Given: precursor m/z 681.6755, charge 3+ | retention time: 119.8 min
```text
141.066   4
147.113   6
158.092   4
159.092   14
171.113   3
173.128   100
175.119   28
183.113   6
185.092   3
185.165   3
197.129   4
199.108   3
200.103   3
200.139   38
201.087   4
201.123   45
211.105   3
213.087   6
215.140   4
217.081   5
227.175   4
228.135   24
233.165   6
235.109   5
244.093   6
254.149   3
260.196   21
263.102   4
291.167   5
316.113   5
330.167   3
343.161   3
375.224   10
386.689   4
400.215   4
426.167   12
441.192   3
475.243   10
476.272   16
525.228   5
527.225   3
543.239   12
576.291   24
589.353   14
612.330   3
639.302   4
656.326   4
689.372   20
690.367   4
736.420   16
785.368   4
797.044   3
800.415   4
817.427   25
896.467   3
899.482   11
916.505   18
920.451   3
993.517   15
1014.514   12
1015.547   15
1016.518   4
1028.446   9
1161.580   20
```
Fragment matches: 175.119 is y1+ +R, 475.243 is y3+ +WN, 576.291 is y4+ +T, 689.372 is y5+ +I, 817.427 is y6+ +Q, 916.505 is y7+ +V, 228.135 is b2+ +(+57.02)-GL, 543.239 is b5+ +AED, 656.326 is b6+ +I, 785.368 is b7+ +E, 1028.446 is b9+ +NE, 158.092 is y1-NH3+, 800.415 is y6-NH3+, 400.215 is y6-H2O++, 899.482 is y7-NH3+, 525.228 is b5-H2O+, 200.139 is a2+, 316.113 is AED internal, 343.161 is NEV internal, 159.092 is imm. W
Peptide matches:
1. (+57.02)-GLAEDIENEVVQITWNR (0.65)
Neutral mass: 2042.005 Da

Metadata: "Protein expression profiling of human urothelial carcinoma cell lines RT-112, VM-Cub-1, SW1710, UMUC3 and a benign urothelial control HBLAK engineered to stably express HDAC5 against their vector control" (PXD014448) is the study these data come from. Source organism: Homo sapiens. Cells lysed in urea/thiourea/CHAPS buffer, proteins stacked in acrylamide gel, in-gel trypsin digestion; label-free LC-MS on Ultimate 3000 RSLC with 2 h gradient and Q Exactive Plus, data-dependent top10; MaxQuant LFQ. Sample conditions: strain: HBLAK; material: cultured cells; genotype: empty vector control; health: benign urothelial; medium: CnT-Prime epithelial culture medium. Peptides were generated by digestion with trypsin. Fragmentation method: HCD.